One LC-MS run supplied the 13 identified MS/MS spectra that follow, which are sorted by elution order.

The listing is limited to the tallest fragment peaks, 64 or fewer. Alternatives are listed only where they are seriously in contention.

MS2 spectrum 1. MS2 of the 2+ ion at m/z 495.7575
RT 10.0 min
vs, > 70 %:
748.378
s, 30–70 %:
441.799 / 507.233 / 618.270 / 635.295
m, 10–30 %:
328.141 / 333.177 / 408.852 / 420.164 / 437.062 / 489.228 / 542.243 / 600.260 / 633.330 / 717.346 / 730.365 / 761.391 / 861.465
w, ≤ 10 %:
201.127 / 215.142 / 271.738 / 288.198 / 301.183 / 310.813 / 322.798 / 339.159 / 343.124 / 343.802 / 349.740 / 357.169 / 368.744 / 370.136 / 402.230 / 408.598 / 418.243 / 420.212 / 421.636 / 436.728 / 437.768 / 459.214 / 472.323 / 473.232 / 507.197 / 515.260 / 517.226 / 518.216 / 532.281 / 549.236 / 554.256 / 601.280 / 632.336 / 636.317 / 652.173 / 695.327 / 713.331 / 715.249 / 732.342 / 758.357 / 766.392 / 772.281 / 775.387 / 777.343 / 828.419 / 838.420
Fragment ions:
ion	m/z
y3 +GEK	333.177
y4 +S	420.212
y5 +S	507.233
y6 +Q	635.295
y7 +L	748.378
y8 +L	861.465
y5-H2O	489.228
y6-NH3	618.270
y7-H2O	730.365
a2	215.142
Proposed peptide: ELLQSSGEK [very strong, 99%]
PTMs: none
Matched intensity: 42%
Bonds covered: 6 of 8
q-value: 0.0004

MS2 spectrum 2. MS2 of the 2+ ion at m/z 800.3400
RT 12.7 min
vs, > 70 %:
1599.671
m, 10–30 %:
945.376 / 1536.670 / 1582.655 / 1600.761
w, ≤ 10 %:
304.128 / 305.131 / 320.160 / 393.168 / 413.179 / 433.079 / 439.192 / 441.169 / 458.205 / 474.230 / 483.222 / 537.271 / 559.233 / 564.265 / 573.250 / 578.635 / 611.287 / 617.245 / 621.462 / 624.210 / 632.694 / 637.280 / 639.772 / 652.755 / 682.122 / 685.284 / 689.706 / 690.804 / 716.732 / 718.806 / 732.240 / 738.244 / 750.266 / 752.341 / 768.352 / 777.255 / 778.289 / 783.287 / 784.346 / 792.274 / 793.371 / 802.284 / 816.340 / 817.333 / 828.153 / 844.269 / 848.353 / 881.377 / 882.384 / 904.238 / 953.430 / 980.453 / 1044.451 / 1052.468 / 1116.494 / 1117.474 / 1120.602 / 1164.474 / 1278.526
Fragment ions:
ion	m/z
y4	573.250
y6 +NE	816.340
y7 +E	945.376
y8 +V	1044.451
y10 +YA	1278.526
y10++	639.772
y12++ +GT	718.806
b7	784.346
b10 +NEH	1164.474
y6-CH4SO	752.341
b3-H2O	304.128
b6-H2O	637.280
b8-NH3	881.377
precursor	1599.671
b8-NH3 M+1	882.384
Proposed peptide: YGTYAVENEHM[Oxidation]NR [strong, 90%]
PTMs: oxidation on M11
Matched intensity: 46%
Bonds covered: 7 of 12
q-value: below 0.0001

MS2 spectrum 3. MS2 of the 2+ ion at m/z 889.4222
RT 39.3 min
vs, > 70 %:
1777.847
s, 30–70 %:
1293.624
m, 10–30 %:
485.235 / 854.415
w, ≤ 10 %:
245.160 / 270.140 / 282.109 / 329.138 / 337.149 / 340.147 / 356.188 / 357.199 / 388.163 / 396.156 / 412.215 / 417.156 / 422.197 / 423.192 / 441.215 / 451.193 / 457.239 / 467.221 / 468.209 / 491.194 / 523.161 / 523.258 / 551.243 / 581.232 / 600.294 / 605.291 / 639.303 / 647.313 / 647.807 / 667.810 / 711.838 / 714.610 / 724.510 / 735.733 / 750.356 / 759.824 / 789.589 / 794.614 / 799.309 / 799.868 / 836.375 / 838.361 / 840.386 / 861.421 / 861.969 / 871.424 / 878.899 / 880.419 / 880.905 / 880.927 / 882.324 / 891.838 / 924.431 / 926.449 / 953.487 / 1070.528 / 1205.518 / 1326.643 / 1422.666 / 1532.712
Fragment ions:
ion	m/z
y7	854.415
y8 +V	953.487
y11 +PQD	1293.624
y11++	647.313
y12 +E	1422.666
y12++	711.838
b4	356.188
b5 +E	485.235
b9	924.431
y6-NH3	750.356
y13-H2O	1532.712
b5-H2O	467.221
b5-NH3	468.209
a5	457.239
precursor-H2O++	880.419
precursor-NH3++	880.927
precursor	1777.847
Proposed peptide: VGAQEPQDVSYENTLK [strong, 90%]
PTMs: none
Matched intensity: 64%
Bonds covered: 4 of 15
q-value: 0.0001

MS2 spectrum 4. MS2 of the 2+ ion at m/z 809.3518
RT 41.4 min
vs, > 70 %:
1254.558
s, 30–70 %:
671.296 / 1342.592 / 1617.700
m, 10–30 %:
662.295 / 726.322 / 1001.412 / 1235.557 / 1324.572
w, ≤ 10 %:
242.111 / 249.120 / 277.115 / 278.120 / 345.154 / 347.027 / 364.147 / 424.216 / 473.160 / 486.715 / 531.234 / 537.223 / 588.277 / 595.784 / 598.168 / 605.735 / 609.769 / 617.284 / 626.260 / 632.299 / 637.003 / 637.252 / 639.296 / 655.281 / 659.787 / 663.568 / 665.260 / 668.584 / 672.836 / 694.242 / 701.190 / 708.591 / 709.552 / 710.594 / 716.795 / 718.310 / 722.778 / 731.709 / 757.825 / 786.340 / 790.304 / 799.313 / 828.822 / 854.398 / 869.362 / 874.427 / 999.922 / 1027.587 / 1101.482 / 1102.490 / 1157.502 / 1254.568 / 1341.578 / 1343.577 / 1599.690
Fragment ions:
ion	m/z
y6	726.322
y8 +M[Oxidation]Q	1001.412
y10 +GV	1157.502
y11 +P	1254.558
y12 +S	1341.578
y12++	671.296
b2 +FE	277.115
b3 +S	364.147
b6 +PGV	617.284
y12-NH3	1324.572
y12-CH4SO++	639.296
y12-H2O++	662.295
a2	249.120
precursor	1617.700
int SPG	242.111
Proposed peptide: FESPGVM[Oxidation]QFSSEEK [strong, 90%]
PTMs: oxidation on M7
Matched intensity: 54%
Bonds covered: 5 of 13
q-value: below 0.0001

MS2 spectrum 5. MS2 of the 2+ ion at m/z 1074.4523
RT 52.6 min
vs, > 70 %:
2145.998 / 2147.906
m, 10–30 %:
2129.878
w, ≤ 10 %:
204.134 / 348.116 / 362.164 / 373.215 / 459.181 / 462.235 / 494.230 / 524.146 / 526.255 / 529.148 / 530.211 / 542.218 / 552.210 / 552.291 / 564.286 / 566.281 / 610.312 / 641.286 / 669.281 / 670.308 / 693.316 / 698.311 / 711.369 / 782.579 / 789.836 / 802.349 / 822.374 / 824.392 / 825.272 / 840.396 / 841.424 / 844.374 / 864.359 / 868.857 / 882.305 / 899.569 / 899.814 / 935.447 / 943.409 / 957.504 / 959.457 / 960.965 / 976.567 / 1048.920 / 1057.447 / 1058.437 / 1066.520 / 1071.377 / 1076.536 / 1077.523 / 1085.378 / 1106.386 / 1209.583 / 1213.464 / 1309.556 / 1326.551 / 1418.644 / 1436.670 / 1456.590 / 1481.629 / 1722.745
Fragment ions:
ion	m/z
y2 +GK	204.134
y5 +C[Carbamidomethyl]TV	564.286
y6 +E	693.316
y7 +E	822.374
y8 +L	935.447
y17	1722.745
y18++ +Y	943.409
b6	669.281
b12	1213.464
b13 +L	1326.551
b5-H2O	552.210
a6	641.286
precursor	2147.906
Proposed peptide: FDYSGVGNSDGNLEEC[Carbamidomethyl]TVGK [strong, 90%]
PTMs: carbamidomethylation on C16
Matched intensity: 38%
Bonds covered: 8 of 19
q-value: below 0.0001

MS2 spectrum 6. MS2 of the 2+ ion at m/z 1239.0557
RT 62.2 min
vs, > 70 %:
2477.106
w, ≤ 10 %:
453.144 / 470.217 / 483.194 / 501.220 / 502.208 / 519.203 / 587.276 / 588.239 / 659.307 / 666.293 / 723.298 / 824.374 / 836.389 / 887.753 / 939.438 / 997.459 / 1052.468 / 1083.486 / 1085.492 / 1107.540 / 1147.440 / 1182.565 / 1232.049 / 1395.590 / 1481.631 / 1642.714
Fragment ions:
ion	m/z
y5	587.276
y9	939.438
y11 +SG	1083.486
y12 +V	1182.565
b6	666.293
b7 +G	723.298
b8 +L	836.389
b10 +TD	1052.468
b14	1481.631
y8-H2O	824.374
b5-H2O	501.220
b7-CH4SO	659.307
precursor	2477.106
Proposed peptide: NVM[Oxidation]SAFGLTDDQVSGPPSAPAEDR [strong, 90%]
PTMs: oxidation on M3
Matched intensity: 87%
Bonds covered: 9 of 23
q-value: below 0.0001

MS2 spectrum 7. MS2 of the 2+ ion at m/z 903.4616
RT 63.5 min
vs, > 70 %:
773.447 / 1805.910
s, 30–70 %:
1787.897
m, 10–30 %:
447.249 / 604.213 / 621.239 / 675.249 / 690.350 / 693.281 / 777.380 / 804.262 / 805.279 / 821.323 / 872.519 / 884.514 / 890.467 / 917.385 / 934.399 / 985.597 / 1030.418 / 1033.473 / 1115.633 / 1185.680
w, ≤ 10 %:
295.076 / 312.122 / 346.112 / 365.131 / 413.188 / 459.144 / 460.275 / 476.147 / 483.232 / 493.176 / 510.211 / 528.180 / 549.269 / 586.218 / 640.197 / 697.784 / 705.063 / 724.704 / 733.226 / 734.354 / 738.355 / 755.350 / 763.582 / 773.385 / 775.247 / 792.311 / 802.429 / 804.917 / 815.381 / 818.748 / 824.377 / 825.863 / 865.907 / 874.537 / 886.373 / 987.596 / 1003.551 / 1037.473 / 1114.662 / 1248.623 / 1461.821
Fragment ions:
ion	m/z
y7	773.447
y8 +V	872.519
y9 +I	985.597
y10 +E	1114.662
y11 +A	1185.680
b3 +QGC[Carbamidomethyl]	346.112
b4 +F	493.176
b5 +Q	621.239
b7 +AE	821.323
b8 +I	934.399
b9 +V	1033.473
b5-NH3	604.213
b6-NH3	675.249
b8-NH3	917.385
precursor	1805.910
Proposed peptide: QGC[Carbamidomethyl]FQAEIVPVTTTVR [strong, 90%]
PTMs: carbamidomethylation on C3
Matched intensity: 46%
Bonds covered: 7 of 15
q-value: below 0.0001

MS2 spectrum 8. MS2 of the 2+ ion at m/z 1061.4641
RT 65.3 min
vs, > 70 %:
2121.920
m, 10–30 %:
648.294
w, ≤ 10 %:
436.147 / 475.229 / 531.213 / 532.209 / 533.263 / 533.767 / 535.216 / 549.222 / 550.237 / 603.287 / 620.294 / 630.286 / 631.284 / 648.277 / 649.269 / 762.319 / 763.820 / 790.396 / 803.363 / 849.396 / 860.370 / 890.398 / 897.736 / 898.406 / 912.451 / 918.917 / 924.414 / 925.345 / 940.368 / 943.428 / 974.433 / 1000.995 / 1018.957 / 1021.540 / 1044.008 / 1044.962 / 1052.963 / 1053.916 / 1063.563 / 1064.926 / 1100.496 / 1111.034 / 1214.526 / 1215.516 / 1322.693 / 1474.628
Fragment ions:
ion	m/z
y7	849.396
y10 +DYS	1214.526
y12 +PY	1474.628
b4	436.147
b5 +L	549.222
b6 +V	648.294
b17++	974.433
b5-H2O	531.213
b5-NH3	532.209
b6-H2O	630.286
b6-NH3	631.284
b8-H2O	890.398
precursor-NH3++	1052.963
precursor	2121.920
Proposed peptide: SSNM[Oxidation]LVPYDYSSVMHYGR [strong, 90%]
PTMs: oxidation on M4
Matched intensity: 73%
Bonds covered: 6 of 17
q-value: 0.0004

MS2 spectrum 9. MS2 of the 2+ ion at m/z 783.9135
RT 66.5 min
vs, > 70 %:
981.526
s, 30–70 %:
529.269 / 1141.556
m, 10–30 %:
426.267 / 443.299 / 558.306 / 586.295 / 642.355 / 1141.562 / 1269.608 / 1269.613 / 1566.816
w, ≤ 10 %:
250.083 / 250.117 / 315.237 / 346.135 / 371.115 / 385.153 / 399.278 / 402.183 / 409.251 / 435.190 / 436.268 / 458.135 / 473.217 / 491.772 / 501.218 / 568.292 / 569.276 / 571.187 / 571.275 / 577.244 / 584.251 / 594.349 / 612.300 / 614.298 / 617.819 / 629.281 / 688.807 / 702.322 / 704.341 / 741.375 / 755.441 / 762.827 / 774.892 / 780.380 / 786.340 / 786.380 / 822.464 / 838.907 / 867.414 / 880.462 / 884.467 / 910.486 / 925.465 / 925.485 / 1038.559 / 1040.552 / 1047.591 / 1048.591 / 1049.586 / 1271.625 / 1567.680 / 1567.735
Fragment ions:
ion	m/z
y5	529.269
y6 +L	642.355
y7 +L	755.441
y8 +E	884.467
y9 +P	981.526
y10 +C[Carbamidomethyl]	1141.562
y10++	571.275
y11 +Q	1269.613
b4	426.267
b5 +C[Carbamidomethyl]	586.295
b8 +PEL	925.485
b9 +L	1038.559
b4-NH3	409.251
b5-H2O	568.292
b5-NH3	569.276
a5	558.306
precursor	1566.816
int ALQC[Carbamidomethyl]	473.217
Proposed peptide: LALQC[Carbamidomethyl]PELLPEGAR [very strong, 99%]
PTMs: carbamidomethylation on C5
Matched intensity: 54%
Bonds covered: 7 of 13
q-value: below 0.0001

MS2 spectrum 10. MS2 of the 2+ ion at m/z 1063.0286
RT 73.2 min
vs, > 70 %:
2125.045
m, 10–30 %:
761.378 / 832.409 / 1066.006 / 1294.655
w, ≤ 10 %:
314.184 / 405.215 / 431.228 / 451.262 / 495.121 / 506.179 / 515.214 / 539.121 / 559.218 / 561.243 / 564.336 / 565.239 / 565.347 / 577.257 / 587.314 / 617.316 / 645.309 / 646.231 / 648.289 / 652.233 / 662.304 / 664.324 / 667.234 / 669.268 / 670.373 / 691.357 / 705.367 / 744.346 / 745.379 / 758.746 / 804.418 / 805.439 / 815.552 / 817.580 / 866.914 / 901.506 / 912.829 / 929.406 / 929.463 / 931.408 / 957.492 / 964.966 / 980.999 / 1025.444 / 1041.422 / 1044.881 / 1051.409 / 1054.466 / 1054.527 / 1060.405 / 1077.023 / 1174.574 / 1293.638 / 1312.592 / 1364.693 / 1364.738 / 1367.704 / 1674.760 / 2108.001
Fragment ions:
ion	m/z
y3 +YIR	451.262
y4 +I	564.336
y10	1293.638
y11 +A	1364.693
b6	662.304
b7 +V	761.378
b8 +A	832.409
b9 +P	929.463
b15	1674.760
b7-NH3	744.346
a8	804.418
precursor-NH3++	1054.527
precursor	2125.045
Proposed peptide: LAQGEYVAPEM[Oxidation]IENIYIR [strong, 90%]
PTMs: oxidation on M11
Matched intensity: 50%
Bonds covered: 6 of 17
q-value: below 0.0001

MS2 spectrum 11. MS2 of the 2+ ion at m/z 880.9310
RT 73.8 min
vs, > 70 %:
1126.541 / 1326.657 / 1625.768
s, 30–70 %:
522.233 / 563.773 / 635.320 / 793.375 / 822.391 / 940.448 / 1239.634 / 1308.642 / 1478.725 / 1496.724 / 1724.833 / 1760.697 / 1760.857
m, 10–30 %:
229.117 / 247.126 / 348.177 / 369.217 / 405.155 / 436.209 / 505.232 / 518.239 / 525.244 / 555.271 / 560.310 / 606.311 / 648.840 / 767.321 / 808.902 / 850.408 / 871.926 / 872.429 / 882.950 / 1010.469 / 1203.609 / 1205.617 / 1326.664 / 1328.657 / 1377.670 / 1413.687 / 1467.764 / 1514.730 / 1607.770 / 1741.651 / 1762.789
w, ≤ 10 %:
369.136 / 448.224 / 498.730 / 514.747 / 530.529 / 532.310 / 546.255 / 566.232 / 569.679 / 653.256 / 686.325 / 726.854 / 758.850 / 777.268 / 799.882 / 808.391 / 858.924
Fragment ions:
ion	m/z
y2 +EV	247.126
y3 +T	348.177
y5 +SS	522.233
y6 +I	635.320
b7	793.375
b8 +F	940.448
b10 +SV	1126.541
b10++	563.773
b11 +I	1239.634
b12 +S	1326.664
b13 +S	1413.687
b14 +T	1514.730
b15++ +E	822.391
y2-H2O	229.117
b9-NH3	1010.469
b9-H2O++	505.232
b10-NH3++	555.271
b12-H2O	1308.642
b14-H2O	1496.724
b15-H2O	1625.768
precursor-H2O++	871.926
precursor-NH3++	872.429
precursor	1760.857
int SSTE	405.155
Proposed peptide: LNEHGIEFSVISSTEV [very strong, 99%]
PTMs: none
Matched intensity: 54%
Bonds covered: 8 of 15
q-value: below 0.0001

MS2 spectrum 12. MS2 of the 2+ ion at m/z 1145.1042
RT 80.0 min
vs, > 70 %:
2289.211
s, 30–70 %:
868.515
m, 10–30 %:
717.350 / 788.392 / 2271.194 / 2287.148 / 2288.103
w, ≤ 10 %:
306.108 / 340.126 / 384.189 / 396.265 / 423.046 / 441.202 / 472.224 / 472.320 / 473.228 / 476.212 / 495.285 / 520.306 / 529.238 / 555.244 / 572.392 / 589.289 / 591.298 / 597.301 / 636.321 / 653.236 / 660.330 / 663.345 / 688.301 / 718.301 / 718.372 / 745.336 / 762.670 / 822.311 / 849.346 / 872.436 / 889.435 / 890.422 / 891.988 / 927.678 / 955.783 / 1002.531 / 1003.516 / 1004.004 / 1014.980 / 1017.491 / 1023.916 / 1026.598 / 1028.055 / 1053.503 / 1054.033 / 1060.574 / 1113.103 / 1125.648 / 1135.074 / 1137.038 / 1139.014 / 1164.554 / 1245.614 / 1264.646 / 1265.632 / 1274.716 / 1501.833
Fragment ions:
ion	m/z
y4	472.320
y8	868.515
y10 +GT	1026.598
y11 +V	1125.648
y15	1501.833
y21++	1003.516
b6	589.289
b7 +A	660.330
b8 +G	717.350
b9 +A	788.392
b10 +T	889.435
b12 +GA	1017.491
b13 +F	1164.554
b14-H2O	1245.614
precursor-CH4SO++	1113.103
precursor	2289.211
int GM[Oxidation]T	306.108
Proposed peptide: AVIGM[Oxidation]TAGATGAFVGTPAEVALIR [strong, 90%]
PTMs: oxidation on M5
Matched intensity: 58%
Bonds covered: 11 of 23
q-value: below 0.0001

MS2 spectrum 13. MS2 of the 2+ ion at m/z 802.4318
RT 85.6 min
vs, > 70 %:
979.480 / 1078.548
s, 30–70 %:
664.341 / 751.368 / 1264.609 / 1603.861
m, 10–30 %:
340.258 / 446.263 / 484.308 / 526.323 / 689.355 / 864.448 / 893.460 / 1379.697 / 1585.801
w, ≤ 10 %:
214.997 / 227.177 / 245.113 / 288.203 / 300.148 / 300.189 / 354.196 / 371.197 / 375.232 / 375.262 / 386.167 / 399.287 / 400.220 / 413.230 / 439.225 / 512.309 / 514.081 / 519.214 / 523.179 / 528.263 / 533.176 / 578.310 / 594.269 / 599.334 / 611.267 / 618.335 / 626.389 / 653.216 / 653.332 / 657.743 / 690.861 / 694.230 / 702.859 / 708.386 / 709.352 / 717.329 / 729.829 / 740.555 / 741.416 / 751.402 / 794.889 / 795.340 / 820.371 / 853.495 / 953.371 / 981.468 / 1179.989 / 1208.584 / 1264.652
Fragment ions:
ion	m/z
y2 +IR	288.203
y3 +S	375.232
y4 +A	446.263
y6 +SM	664.341
y7 +S	751.368
y8 +L	864.448
y9 +D	979.480
y10 +V	1078.548
y12 +GE	1264.609
y13++ +L	689.355
b2 +LL	227.177
b3 +L	340.258
b5 +GE	526.323
b8 +VDL	853.495
precursor	1603.861
Proposed peptide: LLLGEVDLSSMASIR [very strong, 99%]
PTMs: none
Matched intensity: 55%
Bonds covered: 10 of 14
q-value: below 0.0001

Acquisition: Taxon: Bos taurus. The study compares the proteome of bovine embryos developed in vivo (recovered from superovulated, inseminated donors) with embryos produced in vitro, to assess the maternal contribution to early development. Pools of 4 grade-1 embryos at five stages (4-6 cell, 8-12 cell, morula, compact morula, blastocyst) were analysed by label-free quantitative nanoLC-MS/MS, with 3-4 pools per origin and stage. Recorded for this sample: material: pool of 4 embryos; time: 4-6 cell stage. The digestion used trypsin. MS used: timsTOF.